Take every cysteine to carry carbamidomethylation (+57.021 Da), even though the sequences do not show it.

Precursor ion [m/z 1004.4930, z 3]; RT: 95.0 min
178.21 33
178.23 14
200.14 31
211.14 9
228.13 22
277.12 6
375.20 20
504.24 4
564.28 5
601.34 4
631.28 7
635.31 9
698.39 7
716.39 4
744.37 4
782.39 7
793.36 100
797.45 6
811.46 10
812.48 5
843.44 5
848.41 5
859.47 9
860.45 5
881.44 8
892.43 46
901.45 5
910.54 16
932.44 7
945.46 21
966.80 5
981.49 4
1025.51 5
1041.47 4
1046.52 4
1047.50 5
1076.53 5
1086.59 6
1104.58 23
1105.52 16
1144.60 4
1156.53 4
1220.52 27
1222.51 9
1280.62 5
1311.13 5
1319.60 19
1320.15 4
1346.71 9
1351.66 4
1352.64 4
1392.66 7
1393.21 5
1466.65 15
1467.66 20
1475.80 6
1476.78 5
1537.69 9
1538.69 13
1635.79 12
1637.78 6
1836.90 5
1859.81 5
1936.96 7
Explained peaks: 200.14 a2+; 228.13 b2+; 277.12 int FE; 375.20 b3+; 504.24 b4+; 631.28 int CEK(gg)V; 793.36 y6+; 892.43 y7+; 1025.51 y16++; 1104.58 y9+; 1346.71 y10+; 1392.66 y22++; 1635.79 y12+; 1936.96 y15+
First choice: NLFEDQNTLTSICEK(gg)VIVPNMEFR (good)
Modified residues: a diglycine remnant of ubiquitin on K15
Theoretical neutral mass: 3010.4528 Da
Precursor error: +1.4 ppm
Intensity explained: 41%
Cleavages seen: 10 of 23
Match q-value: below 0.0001
Source protein: Exportin-2 (CSE1L, P55060)
Order not fixed by the main ion series: N1-L2, D5-T8, T10-I12, C13-E14, V16-I17, P19-R24

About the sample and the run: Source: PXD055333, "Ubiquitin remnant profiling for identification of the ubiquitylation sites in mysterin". Organism(s): Homo sapiens. The sample: strain: HEK293T; material: cells; genotype: mysterin RING finger mutant (H4014N) overexpression; extract: K-ε-GG ubiquitin remnant peptide enrichment. Peptides were produced with trypsin as the protease. Peptides were fragmented with HCD and the spectra were recorded on Orbitrap Fusion Lumos.